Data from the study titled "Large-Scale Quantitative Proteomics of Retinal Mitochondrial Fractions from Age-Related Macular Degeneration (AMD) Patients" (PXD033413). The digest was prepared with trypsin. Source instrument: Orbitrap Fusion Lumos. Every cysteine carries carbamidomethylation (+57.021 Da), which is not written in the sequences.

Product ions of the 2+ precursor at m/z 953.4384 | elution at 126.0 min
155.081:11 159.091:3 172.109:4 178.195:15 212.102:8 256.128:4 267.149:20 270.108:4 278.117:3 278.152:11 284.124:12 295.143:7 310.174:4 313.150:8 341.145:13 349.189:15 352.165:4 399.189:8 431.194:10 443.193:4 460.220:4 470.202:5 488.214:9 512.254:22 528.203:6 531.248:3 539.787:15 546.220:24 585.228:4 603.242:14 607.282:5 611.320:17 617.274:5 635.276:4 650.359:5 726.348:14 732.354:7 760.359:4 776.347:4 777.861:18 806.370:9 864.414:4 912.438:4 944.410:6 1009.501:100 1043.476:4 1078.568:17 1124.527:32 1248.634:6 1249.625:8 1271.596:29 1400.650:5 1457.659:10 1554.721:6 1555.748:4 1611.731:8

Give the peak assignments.
y2 +MK 278.152 | y3 +A 349.189 | y4 +Y 512.254 | y5 +V 611.320 | y6 +D 726.348 | y9 +PSV 1009.501 | y10 +D 1124.527 | y11 +F 1271.596 | y13 +GE 1457.659 | y14 +P 1554.721 | y14++ 777.861 | y15 +G 1611.731 | y15++ 806.370 | b2 +FF 295.143 | b3 +G 352.165 | b6 +PGE 635.276 | b6-H2O 617.274 | a2 267.149 | a6 607.282 | internal GP 155.081 | internal GPG 212.102 | internal PGE 284.124 | internal GPGE 341.145 | internal DPSV 399.189 | internal PGEF 431.194 | internal PGEFD 546.220

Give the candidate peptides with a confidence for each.
FFGPGEFDPSVDVYAMK
Probability correct: 99%

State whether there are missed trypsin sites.
No missed cleavages.

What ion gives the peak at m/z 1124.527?
That's y10 at m/z 1124.527, in other words the last 10 residues (DPSVDVYAMK), charge 1+.

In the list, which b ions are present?
b2, b3 and b6.